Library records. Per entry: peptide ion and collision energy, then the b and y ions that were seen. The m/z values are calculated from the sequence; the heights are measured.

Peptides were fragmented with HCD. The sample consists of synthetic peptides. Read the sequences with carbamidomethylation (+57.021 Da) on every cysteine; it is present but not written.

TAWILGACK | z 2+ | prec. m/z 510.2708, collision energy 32
peak 147.113 5 y1;
peak 173.092 33 b2;
peak 307.143 31 y2;
peak 359.171 36 b3;
peak 378.181 10 y3;
peak 424.228 3 y7^2;
peak 435.202 62 y4;
peak 472.255 6 b4;
peak 548.286 100 y5;
peak 661.370 50 y6;
peak 847.449 37 y7;
peak 918.487 3 y8

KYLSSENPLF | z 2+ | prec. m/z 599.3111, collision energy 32
peak 166.086 25 y1;
peak 279.170 3 y2;
peak 292.166 1 b2;
peak 376.223 5 y3;
peak 405.250 5 b3;
peak 411.703 5 b7^2;
peak 460.230 5 b8^2;
peak 492.282 4 b4;
peak 579.314 2 b5;
peak 708.356 14 b6;
peak 822.399 100 b7;
peak 919.452 3 b8;
peak 1032.536 7 b9

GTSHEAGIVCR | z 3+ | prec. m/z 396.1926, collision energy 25
peak 159.076 5 b2;
peak 175.119 13 y1;
peak 217.613 17 y3^2;
peak 274.155 3 y4^2;
peak 335.150 45 y2;
peak 377.180 1 b8^2;
peak 383.167 2 b4;
peak 434.218 100 y3;
peak 471.235 4 y8^2;
peak 512.210 4 b5;
peak 514.751 25 y9^2;
peak 547.302 7 y4;
peak 565.275 1 y10^2;
peak 583.247 6 b6;
peak 604.324 13 y5;
peak 640.269 46 b7;
peak 675.361 7 y6;
peak 753.353 15 b8;
peak 804.403 9 y7

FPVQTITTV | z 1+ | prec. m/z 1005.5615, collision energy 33
peak 219.134 11 y2;
peak 245.128 84 b2;
peak 320.182 9 y3;
peak 344.197 63 b3;
peak 433.266 2 y4;
peak 472.255 100 b4;
peak 534.313 1 y5;
peak 573.303 80 b5;
peak 662.372 4 y6;
peak 686.387 31 b6;
peak 787.435 9 b7;
peak 858.493 2 y8;
peak 888.483 3 b8

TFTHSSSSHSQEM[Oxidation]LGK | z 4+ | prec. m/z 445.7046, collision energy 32
peak 147.113 90 y1;
peak 204.134 85 y2;
peak 244.119 10 b4^2;
peak 249.123 80 b2;
peak 317.218 35 y3;
peak 473.227 25 y8^2;
peak 477.549 90 y13^3;
peak 487.230 15 b4;
peak 511.232 60 y14^3;
peak 516.743 10 y9^2;
peak 526.228 10 b14^3;
peak 560.259 40 y10^2;
peak 574.262 5 b5;
peak 593.296 20 y5;
peak 603.775 60 y11^2;
peak 647.291 100 y12^2;
peak 658.779 25 b12^2;
peak 715.820 45 y13^2;
peak 721.355 20 y6;
peak 766.344 5 y14^2;
peak 808.387 65 y7;
peak 1293.574 5 y12

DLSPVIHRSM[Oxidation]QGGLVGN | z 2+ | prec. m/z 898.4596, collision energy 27
peak 133.061 7 y1;
peak 229.118 19 b2;
peak 289.151 8 y3;
peak 316.150 12 b3;
peak 512.271 18 b5;
peak 586.285 6 y11^2;
peak 625.356 11 b6;
peak 640.824 5 b11^2;
peak 642.828 6 y12^2;
peak 697.846 27 b13^2;
peak 740.888 78 y14^2;
peak 754.388 92 b14^2;
peak 762.414 8 b7;
peak 784.404 31 y15^2;
peak 803.922 100 b15^2;
peak 832.433 50 b16^2;
peak 840.946 31 y16^2;
peak 918.516 6 b8;
peak 1034.505 16 y10;
peak 1152.583 7 b10;
peak 1171.564 24 y11;
peak 1284.648 9 y12

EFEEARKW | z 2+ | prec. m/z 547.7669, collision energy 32
peak 205.097 14 y1;
peak 277.118 15 b2;
peak 333.192 6 y2;
peak 345.190 11 y5^2;
peak 409.711 21 y6^2;
peak 445.722 9 b7^2;
peak 483.246 35 y7^2;
peak 489.293 11 y3;
peak 560.330 40 y4;
peak 689.373 63 y5;
peak 818.416 100 y6;
peak 890.437 23 b7;
peak 965.484 10 y7

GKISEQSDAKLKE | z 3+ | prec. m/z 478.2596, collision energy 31
peak 148.060 66 y1;
peak 186.124 100 b2;
peak 258.145 4 b5^2;
peak 259.171 1 y4^2;
peak 276.155 29 y2;
peak 294.689 43 y5^2;
peak 299.208 32 b3;
peak 322.174 4 b6^2;
peak 352.203 4 y6^2;
peak 386.240 8 b4;
peak 389.239 18 y3;
peak 395.719 7 y7^2;
peak 459.748 14 y8^2;
peak 515.282 36 b5;
peak 517.334 13 y4;
peak 524.269 16 y9^2;
peak 567.786 88 y10^2;
peak 579.312 5 b11^2;
peak 588.372 21 y5;
peak 624.328 67 y11^2;
peak 643.359 20 b12^2;
peak 703.398 18 y6;
peak 790.430 34 y7;
peak 845.400 11 b8;
peak 916.437 3 b9;
peak 918.489 11 y8;
peak 1047.532 5 y9;
peak 1134.564 9 y10

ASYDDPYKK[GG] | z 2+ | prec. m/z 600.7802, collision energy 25
peak 159.076 21 b2;
peak 261.156 26 y1;
peak 389.251 9 y2;
peak 437.167 24 b4;
peak 521.746 51 y7^2;
peak 552.194 35 b5;
peak 565.262 16 y8^2;
peak 649.367 100 y4;
peak 764.394 45 y5;
peak 879.421 61 y6;
peak 940.405 15 b8;
peak 1042.484 30 y7